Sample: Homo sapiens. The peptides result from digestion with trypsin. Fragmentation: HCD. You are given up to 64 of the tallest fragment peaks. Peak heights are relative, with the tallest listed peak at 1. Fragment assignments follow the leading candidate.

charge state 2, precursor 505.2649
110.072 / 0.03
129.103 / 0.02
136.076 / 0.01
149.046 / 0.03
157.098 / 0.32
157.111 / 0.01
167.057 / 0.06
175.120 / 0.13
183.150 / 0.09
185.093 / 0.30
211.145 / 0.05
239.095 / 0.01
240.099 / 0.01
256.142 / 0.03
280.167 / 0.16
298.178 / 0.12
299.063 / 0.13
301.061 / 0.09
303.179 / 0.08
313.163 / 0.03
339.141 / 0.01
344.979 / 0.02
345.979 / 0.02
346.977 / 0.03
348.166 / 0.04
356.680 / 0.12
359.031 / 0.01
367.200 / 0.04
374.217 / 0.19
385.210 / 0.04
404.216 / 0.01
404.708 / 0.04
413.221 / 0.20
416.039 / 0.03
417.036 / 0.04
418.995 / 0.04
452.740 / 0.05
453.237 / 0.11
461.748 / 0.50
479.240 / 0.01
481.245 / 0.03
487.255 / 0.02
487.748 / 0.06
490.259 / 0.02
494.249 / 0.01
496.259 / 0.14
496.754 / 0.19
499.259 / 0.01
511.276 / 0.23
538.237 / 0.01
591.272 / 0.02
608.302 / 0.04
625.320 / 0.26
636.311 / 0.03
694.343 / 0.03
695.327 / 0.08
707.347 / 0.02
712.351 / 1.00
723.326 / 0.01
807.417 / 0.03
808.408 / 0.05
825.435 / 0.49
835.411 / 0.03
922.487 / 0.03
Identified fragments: y1 at 175.120 | y2 at 303.179 | y3 at 374.217 | y4 at 511.276 | y4²⁺ at 256.142 | y5 at 625.320 | y5²⁺ at 313.163 | y6 at 712.351 | y6²⁺ at 356.680 | y7 at 825.435 | y7²⁺ at 413.221 | y8 at 922.487 | y8²⁺ at 461.748 | b2 at 185.093 | b3 at 298.178 | b4 at 385.210 | b6 at 636.311 | b7 at 707.347 | b8 at 835.411 | y1-H2O at 157.111 | y4-NH3 at 494.249 | y6-H2O at 694.343 | y6-NH3 at 695.327 | y6-NH3²⁺ at 348.166 | y7-NH3 at 808.408 | y7-H2O²⁺ at 404.216 | y7-NH3²⁺ at 404.708 | y8-H2O²⁺ at 452.740 | y8-NH3²⁺ at 453.237 | b3-H2O at 280.167 | b4-H2O at 367.200 | b5-H2O at 481.245 | a2 at 157.098 | a8 at 807.417 | prec-H2O²⁺ at 496.259 | prec-NH3²⁺ at 496.754 | PL-CO internal at 183.150 | PL internal at 211.145 | SNH internal at 339.141 | imm H at 110.072
Assignment: SPLSNHAQR
Confidence in the match: 0.99
Modified residues: none
Chemical formula: C41H68N16O14
Monoisotopic mass: 1008.5101 Da
Source protein: Mitogen-activated protein kinase kinase kinase 13 (MAP3K13, O43283)
Residues: 681-689
Order not fixed by the main ion series: none